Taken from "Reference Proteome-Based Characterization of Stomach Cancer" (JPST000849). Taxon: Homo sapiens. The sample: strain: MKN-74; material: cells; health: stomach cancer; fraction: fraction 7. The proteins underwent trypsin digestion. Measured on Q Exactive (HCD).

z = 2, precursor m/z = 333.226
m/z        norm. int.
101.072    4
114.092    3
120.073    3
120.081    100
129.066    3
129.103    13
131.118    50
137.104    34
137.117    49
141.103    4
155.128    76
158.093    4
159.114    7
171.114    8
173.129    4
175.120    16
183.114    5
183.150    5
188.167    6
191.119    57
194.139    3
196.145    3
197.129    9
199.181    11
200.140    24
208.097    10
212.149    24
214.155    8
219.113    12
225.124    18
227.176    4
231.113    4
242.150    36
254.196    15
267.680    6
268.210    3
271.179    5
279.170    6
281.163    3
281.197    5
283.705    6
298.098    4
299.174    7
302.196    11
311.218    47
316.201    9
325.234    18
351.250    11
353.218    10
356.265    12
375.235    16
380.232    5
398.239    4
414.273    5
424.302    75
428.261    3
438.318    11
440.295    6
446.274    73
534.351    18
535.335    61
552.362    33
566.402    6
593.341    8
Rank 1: IGALGVK(+8) (almost certain, 99%)
Mods: a heavy SILAC label on K7; Molecular formula: C24[13C]6H56N6[15N]2O8; Calculated monoisotopic mass: 664.4363 Da; Matched intensity: 37%; Protein: Uncharacterized protein KIAA1755 (KIAA1755, Q5JYT7)
Assignments: 155.128 [y1], 424.302 [y4], 535.335 [y6-NH3], 137.117 [y1-H2O], 311.218 [y3], 242.150 [b3], 552.362 [y6], 254.196 [y2], 171.114 [b2], 214.155 [a3], 299.174 [GALG internal]